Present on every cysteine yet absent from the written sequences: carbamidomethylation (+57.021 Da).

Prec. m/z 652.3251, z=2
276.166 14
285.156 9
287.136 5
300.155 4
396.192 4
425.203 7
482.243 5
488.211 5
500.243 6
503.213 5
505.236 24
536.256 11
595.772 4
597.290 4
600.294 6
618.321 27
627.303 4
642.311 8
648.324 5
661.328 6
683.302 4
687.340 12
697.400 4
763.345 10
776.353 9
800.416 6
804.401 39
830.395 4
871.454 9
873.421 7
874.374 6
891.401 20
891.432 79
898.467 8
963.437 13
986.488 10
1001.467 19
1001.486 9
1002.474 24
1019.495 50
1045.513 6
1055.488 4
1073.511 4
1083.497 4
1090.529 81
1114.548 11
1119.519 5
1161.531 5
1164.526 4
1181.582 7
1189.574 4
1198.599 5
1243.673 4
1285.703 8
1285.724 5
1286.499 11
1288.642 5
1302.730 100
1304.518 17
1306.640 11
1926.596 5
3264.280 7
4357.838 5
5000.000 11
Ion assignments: y2 (276.166) | y4 (505.236) | y5 (618.321) | y6 (804.401) | y7 (891.432) | y8 (1019.495) | y9 (1090.529) | b3 (285.156) | b5 (500.243) | y4-NH3 (488.211) | y7-H2O (873.421) | y8-H2O (1001.486) | b4-NH3 (396.192) | internal-AQS (287.136)
ID: NVAQSWINDTR (near certain)
Mods: none | Formula: C55H86N18O19 | Mass error: +3.1 ppm | Share of listed intensity explained: 43% | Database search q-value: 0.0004 | Neutral mass: 1302.636 Da | Order not shown by the fragments: N1-V2, N8-D9, T10-R11

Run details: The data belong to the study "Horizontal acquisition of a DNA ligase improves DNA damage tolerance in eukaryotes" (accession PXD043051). Species of origin: Adineta vaga. Experimental condition: material: whole animal soluble protein extract. Proteins were cut into peptides with trypsin. The peptides were measured on timsTOF Pro.